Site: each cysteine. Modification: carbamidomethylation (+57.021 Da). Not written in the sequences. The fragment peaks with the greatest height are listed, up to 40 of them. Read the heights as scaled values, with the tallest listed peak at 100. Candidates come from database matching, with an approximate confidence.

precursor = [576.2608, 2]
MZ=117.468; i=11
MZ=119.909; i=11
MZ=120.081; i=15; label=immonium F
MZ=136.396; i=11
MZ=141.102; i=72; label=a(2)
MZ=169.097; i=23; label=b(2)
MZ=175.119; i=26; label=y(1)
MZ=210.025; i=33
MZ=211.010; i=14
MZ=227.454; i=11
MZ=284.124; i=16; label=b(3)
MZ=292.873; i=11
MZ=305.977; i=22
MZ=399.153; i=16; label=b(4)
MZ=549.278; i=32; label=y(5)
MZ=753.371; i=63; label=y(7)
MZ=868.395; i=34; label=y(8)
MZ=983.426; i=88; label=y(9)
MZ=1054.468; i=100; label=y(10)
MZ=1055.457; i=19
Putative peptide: PADDGFGSMVR
Match confidence: firm, 99%
Not ruled out: none
Mods: none; Elemental formula: C48H74N14O17S; Theoretical neutral mass: 1150.5077 Da; Mass error: -0.6 ppm; Backbone bonds with an ion: 6 of 10; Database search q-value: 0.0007; Measured neutral mass: 1150.507 Da; Residues whose order the peaks leave open: G5-F6, G7-V10

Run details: The digest was prepared with trypsin. Note that the data were acquired on Q Exactive with HCD fragmentation.